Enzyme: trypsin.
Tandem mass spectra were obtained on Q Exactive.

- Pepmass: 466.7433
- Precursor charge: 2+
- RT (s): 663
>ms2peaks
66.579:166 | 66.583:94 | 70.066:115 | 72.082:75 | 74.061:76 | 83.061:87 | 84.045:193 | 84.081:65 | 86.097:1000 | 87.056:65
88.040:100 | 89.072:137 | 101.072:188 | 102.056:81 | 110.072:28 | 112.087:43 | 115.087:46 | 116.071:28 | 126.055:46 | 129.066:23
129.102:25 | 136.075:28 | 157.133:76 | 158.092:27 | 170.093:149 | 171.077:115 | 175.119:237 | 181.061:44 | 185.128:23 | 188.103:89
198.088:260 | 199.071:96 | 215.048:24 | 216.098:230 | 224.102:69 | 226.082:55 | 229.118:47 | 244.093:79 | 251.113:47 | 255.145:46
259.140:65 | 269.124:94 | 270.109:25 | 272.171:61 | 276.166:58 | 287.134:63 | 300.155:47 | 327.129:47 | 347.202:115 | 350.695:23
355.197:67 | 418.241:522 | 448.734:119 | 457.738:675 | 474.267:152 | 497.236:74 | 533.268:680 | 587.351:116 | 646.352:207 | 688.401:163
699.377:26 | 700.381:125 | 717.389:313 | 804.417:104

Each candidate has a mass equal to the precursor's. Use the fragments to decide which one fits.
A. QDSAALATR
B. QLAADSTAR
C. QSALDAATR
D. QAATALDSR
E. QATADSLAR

The answer is QSALDAATR, option C.

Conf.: very strong
Matched peaks: 74.061 T immonium, 84.045 Q-NH3 immonium, 86.097 L/I immonium, 88.040 D immonium, 101.072 a1, 112.087 R-NH3 immonium, 157.133 int. AL-CO, 158.092 y1-NH3, 175.119 y1, 185.128 int. AL, 188.103 a2, 198.088 b2-H2O, 199.071 b2-NH3, 216.098 b2, 229.118 int. LD, 259.140 a3, 269.124 b3-H2O, 270.109 b3-NH3, 276.166 y2, 287.134 b3, 300.155 int. ALD, 347.202 y3, 418.241 y4, 457.738 precursor-H2O^2, 497.236 b5-H2O, 533.268 y5, 646.352 y6, 699.377 y7-H2O, 717.389 y7, 804.417 y8